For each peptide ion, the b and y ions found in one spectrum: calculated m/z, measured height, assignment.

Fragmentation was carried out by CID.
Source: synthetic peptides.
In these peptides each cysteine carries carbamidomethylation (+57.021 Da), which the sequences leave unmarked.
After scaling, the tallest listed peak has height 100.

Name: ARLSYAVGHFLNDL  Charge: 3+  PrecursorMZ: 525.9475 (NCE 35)
171.12: 1 "b3^2+"
228.15: 1 "b2"
247.13: 7 "y2"
296.17: 1 "b5^2+"
331.68: 7 "b6^2+"
341.23: 1 "b3"
361.17: 6 "y3"
381.22: 16 "b7^2+"
408.21: 1 "y7^2+"
409.73: 1 "b8^2+"
428.26: 1 "b4"
457.74: 2 "y8^2+"
474.26: 1 "y4"
478.26: 3 "b9^2+"
493.26: 1 "y9^2+"
551.79: 4 "b10^2+"
574.79: 1 "y10^2+"
591.32: 3 "b5"
608.34: 34 "b11^2+"
621.32: 1 "y5"
662.36: 10 "b6"
665.36: 27 "b12^2+"
674.85: 1 "y12^2+"
722.87: 100 "b13^2+"
758.38: 1 "y6"
761.43: 2 "b7"
815.40: 3 "y7"
818.45: 1 "b8"
914.47: 1 "y8"
955.51: 1 "b9"
985.51: 1 "y9"
1102.58: 1 "b10"

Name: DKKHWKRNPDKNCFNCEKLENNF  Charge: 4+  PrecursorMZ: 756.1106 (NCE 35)
232.46: 1 "b5^3+"
244.13: 7 "b2"
255.15: 1 "b4^2+"
275.16: 1 "b6^3+"
280.13: 8 "y2"
348.18: 1 "b5^2+"
365.21: 2 "b8^3+"
372.22: 8 "b3"
394.17: 5 "y3"
412.23: 1 "b6^2+"
447.22: 1 "y7^2+"
490.28: 8 "b7^2+"
509.28: 6 "b4"
516.61: 2 "b12^3+"
523.21: 2 "y4"
527.24: 6 "y8^2+"
547.30: 11 "b8^2+"
569.95: 9 "b13^3+"
584.26: 3 "y9^2+"
595.83: 5 "b9^2+"
611.26: 2 "y14^3+"
618.98: 44 "b14^3+"
636.30: 6 "y5"
653.34: 38 "b10^2+"
656.99: 29 "b15^3+"
657.79: 32 "y10^2+"
695.36: 26 "b5"
717.39: 22 "b11^2+"
733.66: 26 "y17^3+"
764.39: 6 "y6"
774.41: 6 "b12^2+"
794.83: 3 "y12^2+"
796.05: 53 "b18^3+"
823.46: 17 "b6"
833.74: 36 "b19^3+"
838.39: 39 "y19^3+"
854.43: 6 "b13^2+"
876.76: 48 "b20^3+"
893.44: 13 "y7"
914.77: 100 "b21^3+"
926.77: 76 "y21^3+"
927.96: 42 "b14^2+"
964.92: 9 "y15^2+"
969.47: 2 "y22^3+"
979.56: 3 "b7"
984.98: 17 "b15^2+"
1021.94: 2 "y16^2+"
1053.47: 15 "y8"
1065.00: 4 "b16^2+"
1093.60: 2 "b8"
1129.52: 7 "b17^2+"
1164.04: 2 "y18^2+"
1167.51: 10 "y9"
1190.65: 1 "b9"
1193.57: 6 "b18^2+"
1257.08: 1 "y19^2+"
1305.68: 1 "b10"
1314.58: 1 "y10"
1314.63: 1 "b20^2+"
1325.61: 1 "y20^2+"
1389.65: 1 "y21^2+"
1474.61: 1 "y11"
1588.65: 1 "y12"
1716.75: 1 "y13"

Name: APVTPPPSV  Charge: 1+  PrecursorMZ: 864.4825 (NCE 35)
268.17: 1 "b3"
302.17: 6 "y3"
369.21: 1 "b4"
399.22: 24 "y4"
466.27: 1 "b5"
496.28: 100 "y5"
563.32: 1 "b6"
597.32: 7 "y6"
660.37: 1 "b7"
696.39: 1 "y7"
747.40: 2 "b8"
793.45: 1 "y8"

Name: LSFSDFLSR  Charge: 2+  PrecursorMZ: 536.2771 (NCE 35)
175.12: 2 "y1"
201.12: 19 "b2"
261.66: 1 "y4^2+"
262.15: 14 "y2"
319.17: 1 "y5^2+"
348.19: 2 "b3"
362.68: 1 "y6^2+"
375.24: 13 "y3"
435.22: 7 "b4"
436.22: 41 "y7^2+"
479.74: 7 "y8^2+"
522.30: 22 "y4"
550.25: 7 "b5"
637.33: 31 "y5"
697.32: 5 "b6"
724.36: 60 "y6"
810.40: 7 "b7"
871.43: 100 "y7"
897.44: 2 "b8"
958.46: 22 "y8"

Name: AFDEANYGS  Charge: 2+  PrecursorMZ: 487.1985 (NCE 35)
163.07: 1 "y2"
219.11: 50 "b2"
326.13: 10 "y3"
334.14: 15 "b3"
440.18: 18 "y4"
463.18: 24 "b4"
511.21: 13 "y5"
534.22: 17 "b5"
640.26: 9 "y6"
648.26: 18 "b6"
755.28: 100 "y7"
811.33: 6 "b7"
868.35: 4 "b8"
902.35: 1 "y8"

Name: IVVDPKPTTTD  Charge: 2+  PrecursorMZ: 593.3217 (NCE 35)
213.16: 32 "b2"
235.09: 6 "y2"
312.23: 12 "b3"
331.67: 1 "y6^2+"
336.14: 2 "y3"
375.23: 1 "b7^2+"
380.20: 13 "y7^2+"
427.26: 33 "b4"
437.19: 1 "y4"
437.71: 1 "y8^2+"
476.28: 1 "b9^2+"
487.25: 16 "y9^2+"
524.31: 2 "b5"
526.80: 16 "b10^2+"
534.24: 9 "y5"
536.78: 3 "y10^2+"
652.40: 5 "b6"
662.34: 3 "y6"
749.46: 1 "b7"
759.39: 100 "y7"
850.50: 5 "b8"
874.42: 39 "y8"
951.55: 17 "b9"
973.48: 98 "y9"
1052.60: 3 "b10"
1072.55: 2 "y10"